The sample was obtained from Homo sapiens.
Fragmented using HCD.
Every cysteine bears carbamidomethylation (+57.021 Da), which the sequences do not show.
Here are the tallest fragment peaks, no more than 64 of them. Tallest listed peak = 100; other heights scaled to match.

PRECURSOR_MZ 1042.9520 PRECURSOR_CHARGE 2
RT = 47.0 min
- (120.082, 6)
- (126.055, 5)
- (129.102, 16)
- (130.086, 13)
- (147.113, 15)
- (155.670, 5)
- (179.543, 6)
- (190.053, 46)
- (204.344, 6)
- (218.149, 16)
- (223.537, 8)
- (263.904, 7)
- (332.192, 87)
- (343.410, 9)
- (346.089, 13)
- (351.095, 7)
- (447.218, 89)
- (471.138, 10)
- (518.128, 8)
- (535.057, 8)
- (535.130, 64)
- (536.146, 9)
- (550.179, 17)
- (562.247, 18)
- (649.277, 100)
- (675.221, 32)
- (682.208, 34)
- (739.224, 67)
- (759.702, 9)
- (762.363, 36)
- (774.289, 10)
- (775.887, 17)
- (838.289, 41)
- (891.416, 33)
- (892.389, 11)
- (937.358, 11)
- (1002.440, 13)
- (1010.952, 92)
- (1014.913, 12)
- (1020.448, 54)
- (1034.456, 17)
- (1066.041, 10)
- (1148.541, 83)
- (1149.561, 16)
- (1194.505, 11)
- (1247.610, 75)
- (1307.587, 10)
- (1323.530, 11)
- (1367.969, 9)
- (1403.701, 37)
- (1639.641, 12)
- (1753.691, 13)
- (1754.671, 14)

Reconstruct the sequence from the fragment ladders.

A neutral mass of 2083.889 Da follows from the precursor at m/z 1042.9520 with charge 2+.

y ions in order from the C-terminus, measured from water plus a proton (19.018):
y1 147.113: +128.095 = K
y2 218.149: +71.036 = A
y3 332.192: +114.043 = N
y4 447.218: +115.026 = D
y5 562.247: +115.029 = D
y6 649.277: +87.030 = S
y7 762.363: +113.086 = L/I
y9 1020.448: +258.085 = perhaps E + E
y10 1148.541: +128.093 = K
y11 1247.610: +99.069 = V
y ion 1403.701: +156.091 = a gap consistent with R, or G + V
From the last y ion to the whole peptide (MH+): 681.20 = a gap of unknown composition

b series (read from the N-terminus; start 1.007, a proton):
b1 190.053: +189.046 = M(+15.99) with the terminal +42.01
b ion 535.130: +345.077 = a gap of unknown composition
b ion 682.208: +147.078 = F
b ion 739.224: +57.016 = G
b ion 838.289: +99.065 = V
b ion 937.358: +99.069 = V
b ion 1194.505: +257.147 = a gap consistent with E + K, or R + T
b ion 1323.530: +129.025 = E
b ion 1753.691: +430.161 = a gap of unknown composition
Difference between MH+ less water and the last b ion: 313.20 = a gap of unknown composition

b 1194.505 plus y 1020.448 differs from the neutral mass plus two protons by 129.05 = E

Sequence with mass gaps: [Acetyl]-M[Oxidation]<gap 345.077>FGVVKEELSDDNAK. Any L could be I.

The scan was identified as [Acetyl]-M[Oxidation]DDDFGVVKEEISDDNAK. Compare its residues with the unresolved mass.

Gap 345.077 -> DDD (345.081)
Peptide mass: 2083.889 Da (calculated).

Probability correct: 99%
Peaks accounted for: 649.277 -> y6; 1010.952 -> precursor-CH4SO²⁺; 447.218 -> y4; 332.192 -> y3; 1148.541 -> y10; 1247.610 -> y11; 739.224 -> b6; 535.130 -> b4; 1020.448 -> y9; 190.053 -> b1; 838.289 -> b7; 1403.701 -> y13; 762.363 -> y7; 682.208 -> b5; 675.221 -> b6-CH4SO; 562.247 -> y5; 775.887 -> y14²⁺; 129.102 -> y1-H2O; 218.149 -> y2; 147.113 -> y1; 346.089 -> internal-DDD; 1753.691 -> b15; 1002.440 -> y9-H2O; 130.086 -> y1-NH3; 1194.505 -> b10; 937.358 -> b8; 1323.530 -> b11; 471.138 -> b4-CH4SO; 774.289 -> b7-CH4SO; 120.082 -> imm F